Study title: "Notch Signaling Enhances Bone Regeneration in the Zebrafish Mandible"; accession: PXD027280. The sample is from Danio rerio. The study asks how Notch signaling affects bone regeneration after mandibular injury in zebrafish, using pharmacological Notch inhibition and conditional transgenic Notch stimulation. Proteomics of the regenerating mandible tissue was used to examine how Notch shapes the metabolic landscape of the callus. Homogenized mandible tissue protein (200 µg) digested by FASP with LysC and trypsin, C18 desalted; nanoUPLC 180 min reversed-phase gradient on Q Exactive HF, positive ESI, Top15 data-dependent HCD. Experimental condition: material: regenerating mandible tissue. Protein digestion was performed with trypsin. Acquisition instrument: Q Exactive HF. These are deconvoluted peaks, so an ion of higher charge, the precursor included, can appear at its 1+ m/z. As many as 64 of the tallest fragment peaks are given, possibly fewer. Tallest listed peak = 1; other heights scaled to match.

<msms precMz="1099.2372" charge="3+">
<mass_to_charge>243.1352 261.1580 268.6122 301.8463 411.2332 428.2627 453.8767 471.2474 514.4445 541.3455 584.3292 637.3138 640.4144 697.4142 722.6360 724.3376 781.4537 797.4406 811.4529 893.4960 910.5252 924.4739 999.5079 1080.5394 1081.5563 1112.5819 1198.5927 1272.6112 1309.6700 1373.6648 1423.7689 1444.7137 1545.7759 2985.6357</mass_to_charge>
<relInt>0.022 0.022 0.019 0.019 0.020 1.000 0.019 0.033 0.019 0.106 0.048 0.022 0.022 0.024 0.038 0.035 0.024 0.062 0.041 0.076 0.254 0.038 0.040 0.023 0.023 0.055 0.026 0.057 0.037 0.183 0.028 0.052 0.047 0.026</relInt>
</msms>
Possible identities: {"VELELLNVPDELSLSVTATC[Carbamidomethyl]LDDEVIPGVR": 0.90}
Modifications: carbamidomethylation on C20 | Elemental formula: C143H239N35O51S | Calculated monoisotopic mass: 3294.6905 Da | Share of listed intensity explained: 81% | Bonds covered: 14 of 29 | Taxon: Danio rerio | Measured neutral mass: 3294.690 Da
Peak assignments: 428.2627 [y4]; 541.3455 [y5]; 640.4144 [y6]; 999.5079 [y9]; 1112.5819 [y10]; 1272.6112 [y11]; 1373.6648 [y12]; 1444.7137 [y13]; 1545.7759 [y14]; 471.2474 [b4]; 584.3292 [b5]; 697.4142 [b6]; 811.4529 [b7]; 910.5252 [b8]; 411.2332 [y4-NH3]; 893.4960 [b8-NH3]; 243.1352 [int(EL)]